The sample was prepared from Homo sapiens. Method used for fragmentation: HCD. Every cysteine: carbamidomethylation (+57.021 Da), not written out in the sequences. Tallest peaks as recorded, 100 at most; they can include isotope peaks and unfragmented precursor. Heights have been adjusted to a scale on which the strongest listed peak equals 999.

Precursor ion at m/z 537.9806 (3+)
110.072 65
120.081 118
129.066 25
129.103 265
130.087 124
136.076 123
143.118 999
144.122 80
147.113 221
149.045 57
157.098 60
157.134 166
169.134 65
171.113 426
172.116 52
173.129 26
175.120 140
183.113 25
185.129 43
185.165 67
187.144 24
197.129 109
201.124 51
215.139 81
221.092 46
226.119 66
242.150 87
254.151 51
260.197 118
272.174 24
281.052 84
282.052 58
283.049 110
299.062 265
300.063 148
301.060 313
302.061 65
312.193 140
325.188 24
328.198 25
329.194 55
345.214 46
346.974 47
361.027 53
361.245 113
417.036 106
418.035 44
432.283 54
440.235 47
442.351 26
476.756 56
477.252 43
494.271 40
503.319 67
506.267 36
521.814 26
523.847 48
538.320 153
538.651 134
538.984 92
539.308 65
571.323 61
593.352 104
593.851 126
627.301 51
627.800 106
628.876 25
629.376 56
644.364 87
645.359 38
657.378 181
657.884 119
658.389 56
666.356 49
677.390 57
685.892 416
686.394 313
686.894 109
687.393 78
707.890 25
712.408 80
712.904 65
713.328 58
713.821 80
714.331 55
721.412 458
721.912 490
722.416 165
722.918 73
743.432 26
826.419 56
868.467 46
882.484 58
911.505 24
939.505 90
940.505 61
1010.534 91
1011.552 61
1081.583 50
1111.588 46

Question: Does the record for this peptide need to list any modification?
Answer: Modifications to report: none.

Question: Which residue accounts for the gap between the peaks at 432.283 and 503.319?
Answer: Delta = 71.036; match: alanine (A) (residue mass 71.037).

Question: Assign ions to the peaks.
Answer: 147.113 y1 | 260.197 y2 | 361.245 y3 | 432.283 y4 | 503.319 y5 | 593.352 y12^2 | 628.876 y13^2 | 657.378 y14^2 | 685.892 y15^2 | 721.412 y16^2 | 171.113 b2 | 242.150 b3 | 129.103 y1-H2O | 130.087 y1-NH3 | 712.408 y16-H2O^2 | 143.118 a2 | 144.122 a2 13C | 172.116 b2 13C | 593.851 y12^2 13C | 657.884 y14^2 13C | 658.389 y14^2 13C2 | 686.394 y15^2 13C | 686.894 y15^2 13C2 | 687.393 y15^2 13C3 | 712.904 y16-H2O^2 13C | 721.912 y16^2 13C | 722.416 y16^2 13C2 | 722.918 y16^2 13C3

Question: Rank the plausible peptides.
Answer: GLAGGAGGRGELLAATLK (0.99)